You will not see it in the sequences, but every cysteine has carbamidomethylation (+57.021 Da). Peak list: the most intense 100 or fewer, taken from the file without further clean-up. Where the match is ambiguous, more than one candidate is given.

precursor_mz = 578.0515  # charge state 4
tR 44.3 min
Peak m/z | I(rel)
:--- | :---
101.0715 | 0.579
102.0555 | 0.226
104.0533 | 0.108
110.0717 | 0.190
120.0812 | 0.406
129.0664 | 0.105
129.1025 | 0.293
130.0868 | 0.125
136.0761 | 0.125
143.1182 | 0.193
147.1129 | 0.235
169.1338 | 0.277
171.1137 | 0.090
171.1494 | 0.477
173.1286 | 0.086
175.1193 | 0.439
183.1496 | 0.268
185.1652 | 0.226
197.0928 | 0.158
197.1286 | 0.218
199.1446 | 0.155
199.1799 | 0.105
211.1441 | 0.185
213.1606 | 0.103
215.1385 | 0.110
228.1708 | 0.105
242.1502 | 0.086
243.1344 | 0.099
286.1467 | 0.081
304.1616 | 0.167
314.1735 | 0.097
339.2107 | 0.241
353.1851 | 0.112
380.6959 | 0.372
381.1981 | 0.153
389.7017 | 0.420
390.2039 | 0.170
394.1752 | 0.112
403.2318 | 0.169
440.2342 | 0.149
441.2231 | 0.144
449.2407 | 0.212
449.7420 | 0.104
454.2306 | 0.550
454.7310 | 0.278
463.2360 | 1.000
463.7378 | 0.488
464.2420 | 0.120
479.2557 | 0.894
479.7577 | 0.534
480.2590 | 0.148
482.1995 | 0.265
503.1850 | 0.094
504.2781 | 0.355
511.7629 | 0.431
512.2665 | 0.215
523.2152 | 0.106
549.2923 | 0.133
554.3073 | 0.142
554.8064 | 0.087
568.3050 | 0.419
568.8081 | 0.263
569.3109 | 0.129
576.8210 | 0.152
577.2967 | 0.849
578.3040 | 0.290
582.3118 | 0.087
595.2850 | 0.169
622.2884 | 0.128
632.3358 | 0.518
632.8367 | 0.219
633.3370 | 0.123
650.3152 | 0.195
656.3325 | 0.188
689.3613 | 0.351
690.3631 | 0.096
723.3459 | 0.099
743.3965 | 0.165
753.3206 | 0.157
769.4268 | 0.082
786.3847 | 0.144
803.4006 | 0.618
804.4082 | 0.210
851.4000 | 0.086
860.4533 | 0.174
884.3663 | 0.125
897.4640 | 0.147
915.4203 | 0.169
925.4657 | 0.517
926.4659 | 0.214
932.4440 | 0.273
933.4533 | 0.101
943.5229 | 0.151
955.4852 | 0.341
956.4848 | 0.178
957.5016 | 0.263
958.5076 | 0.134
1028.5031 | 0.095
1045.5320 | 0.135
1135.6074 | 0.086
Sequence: RPASHQTFPLQLENGQTVER picked at isotope +1 (very likely)
Modified residues: none
Formula: C99H158N32O32
Calculated monoisotopic mass: 2307.1720 Da
Backbone bonds with an ion: 14 of 19
Protein match: Protein argonaute-3 (AGO3, Q9H9G7)
Precursor neutral mass: 2308.177 Da (M+1 peak)
Order not shown by the fragments: R1-H5, Q6-T7
Ion assignments: 101.0715 imm(Q); 102.0555 imm(E); 110.0717 imm(H); 120.0812 imm(F); 175.1193 y1; 183.1496 int. PL-CO; 211.1441 int. PL; 215.1385 int. LE-CO; 242.1502 int. LQ; 243.1344 int. LE; 304.1616 y2; 380.6959 b7-H2O²⁺; 381.1981 b7-H2O²⁺+i; 389.7017 b7²⁺; 390.2039 b7²⁺+i; 403.2318 y3; 454.2306 b8-H2O²⁺; 454.7310 b8-H2O²⁺+i; 463.2360 b8²⁺; 463.7378 b8²⁺+i; 464.2420 b8²⁺+2i; 504.2781 y4; 511.7629 b9²⁺; 512.2665 b9²⁺+i; 549.2923 b5; 568.3050 b10²⁺; 568.8081 b10²⁺+i; 569.3109 b10²⁺+2i; 632.3358 y5; 633.3370 y5+i; 689.3613 y6; 690.3631 y6+i; 803.4006 y7; 804.4082 y7+i; 915.4203 y8-NH3; 925.4657 b8; 926.4659 b8+i; 932.4440 y8; 933.4533 y8+i; 1028.5031 y9-NH3; 1045.5320 y9; 1135.6074 b10

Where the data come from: The biological source of the sample is Homo sapiens. Sample conditions: material: liver tissue; method: LC-MS/MS, Q Exactive HF. Protein digestion was performed with trypsin. Fragmentation was carried out by HCD.